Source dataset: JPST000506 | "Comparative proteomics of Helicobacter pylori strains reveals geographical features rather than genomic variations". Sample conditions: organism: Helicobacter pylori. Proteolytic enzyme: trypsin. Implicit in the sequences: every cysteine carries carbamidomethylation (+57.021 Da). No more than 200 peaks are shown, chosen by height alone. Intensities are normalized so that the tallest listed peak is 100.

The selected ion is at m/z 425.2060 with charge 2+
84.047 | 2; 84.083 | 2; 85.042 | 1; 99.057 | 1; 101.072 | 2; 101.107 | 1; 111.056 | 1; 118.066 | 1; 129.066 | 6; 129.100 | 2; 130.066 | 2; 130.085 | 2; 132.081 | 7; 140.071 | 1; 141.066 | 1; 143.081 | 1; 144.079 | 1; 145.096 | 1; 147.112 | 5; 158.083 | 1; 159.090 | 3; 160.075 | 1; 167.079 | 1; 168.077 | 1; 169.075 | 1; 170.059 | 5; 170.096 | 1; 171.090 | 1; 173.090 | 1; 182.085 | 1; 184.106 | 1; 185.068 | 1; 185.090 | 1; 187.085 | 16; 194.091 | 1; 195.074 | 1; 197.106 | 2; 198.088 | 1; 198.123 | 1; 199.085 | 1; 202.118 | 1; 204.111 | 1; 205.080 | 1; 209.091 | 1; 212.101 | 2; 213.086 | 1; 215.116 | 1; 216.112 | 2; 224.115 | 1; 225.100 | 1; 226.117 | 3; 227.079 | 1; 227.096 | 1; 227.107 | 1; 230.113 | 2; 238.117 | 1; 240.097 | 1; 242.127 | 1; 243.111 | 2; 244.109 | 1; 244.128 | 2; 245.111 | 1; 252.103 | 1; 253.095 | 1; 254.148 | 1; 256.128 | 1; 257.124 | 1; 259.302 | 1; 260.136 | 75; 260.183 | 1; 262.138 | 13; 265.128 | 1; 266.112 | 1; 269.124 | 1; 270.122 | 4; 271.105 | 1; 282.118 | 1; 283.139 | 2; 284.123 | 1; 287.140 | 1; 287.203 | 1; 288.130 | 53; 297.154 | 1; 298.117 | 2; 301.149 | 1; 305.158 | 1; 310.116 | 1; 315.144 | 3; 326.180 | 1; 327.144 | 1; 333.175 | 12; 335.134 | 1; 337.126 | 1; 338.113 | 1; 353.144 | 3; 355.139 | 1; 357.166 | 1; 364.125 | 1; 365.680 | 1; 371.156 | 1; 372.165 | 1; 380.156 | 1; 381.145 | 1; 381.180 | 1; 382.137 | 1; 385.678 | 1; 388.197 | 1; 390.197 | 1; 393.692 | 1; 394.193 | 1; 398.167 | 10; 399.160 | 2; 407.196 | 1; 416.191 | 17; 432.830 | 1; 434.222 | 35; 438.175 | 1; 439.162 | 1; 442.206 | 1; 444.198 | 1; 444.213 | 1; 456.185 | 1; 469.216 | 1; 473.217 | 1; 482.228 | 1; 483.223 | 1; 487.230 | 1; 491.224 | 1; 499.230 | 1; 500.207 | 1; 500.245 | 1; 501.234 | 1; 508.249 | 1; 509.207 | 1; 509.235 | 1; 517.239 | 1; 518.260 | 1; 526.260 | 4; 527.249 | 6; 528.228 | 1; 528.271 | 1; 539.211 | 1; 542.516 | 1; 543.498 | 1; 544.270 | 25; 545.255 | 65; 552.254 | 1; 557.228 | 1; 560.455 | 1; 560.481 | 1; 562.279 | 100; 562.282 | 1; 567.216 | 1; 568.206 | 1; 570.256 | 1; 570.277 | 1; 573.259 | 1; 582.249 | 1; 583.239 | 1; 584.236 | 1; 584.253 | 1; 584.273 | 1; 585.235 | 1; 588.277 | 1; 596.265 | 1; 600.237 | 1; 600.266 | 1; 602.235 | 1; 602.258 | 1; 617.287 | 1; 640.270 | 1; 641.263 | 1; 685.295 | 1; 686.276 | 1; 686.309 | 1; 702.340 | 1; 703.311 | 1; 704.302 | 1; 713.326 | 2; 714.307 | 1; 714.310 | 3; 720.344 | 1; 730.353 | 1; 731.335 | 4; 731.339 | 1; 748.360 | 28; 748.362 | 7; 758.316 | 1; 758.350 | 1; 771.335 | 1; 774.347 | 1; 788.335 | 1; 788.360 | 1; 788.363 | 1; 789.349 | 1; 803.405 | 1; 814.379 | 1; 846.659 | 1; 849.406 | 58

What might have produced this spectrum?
{"TWQTADK": "99%"}

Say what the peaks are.
147.112 y(1), 262.138 y(2), 333.175 y(3), 434.222 y(4), 562.279 y(5), 748.362 y(6), 288.130 b(2), 416.191 b(3), 517.239 b(4), 588.277 b(5), 129.100 y(1)-H2O, 130.085 y(1)-NH3, 244.128 y(2)-H2O, 245.111 y(2)-NH3, 544.270 y(5)-H2O, 545.255 y(5)-NH3, 730.353 y(6)-H2O, 731.335 y(6)-NH3, 365.680 y(6)-H2O(2+), 270.122 b(2)-H2O, 399.160 b(3)-NH3, 499.230 b(4)-H2O, 500.207 b(4)-NH3, 570.256 b(5)-H2O, 685.295 b(6)-H2O, 686.276 b(6)-NH3, 260.136 a(2), 388.197 a(3), 849.406 precursor, 145.096 TA-CO internal, 173.090 TA internal, 202.118 QT-CO internal, 212.101 QT-H2O internal, 230.113 QT internal, 283.139 QTA-H2O internal, 301.149 QTA internal, 315.144 WQ internal, 487.230 WQTA internal, 101.107 immonium K, 159.090 immonium W

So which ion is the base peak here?
m/z 562.279 corresponds to y(5), i.e. the last 5 residues (QTADK), charge 1+.

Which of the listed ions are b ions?
b2, b3, b4 and b5.

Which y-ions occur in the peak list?
y1, y2, y3, y4, y5 and y6.

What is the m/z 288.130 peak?
Peak at m/z 288.130, assigned b(2): the first 2 residues (TW), charge 1+.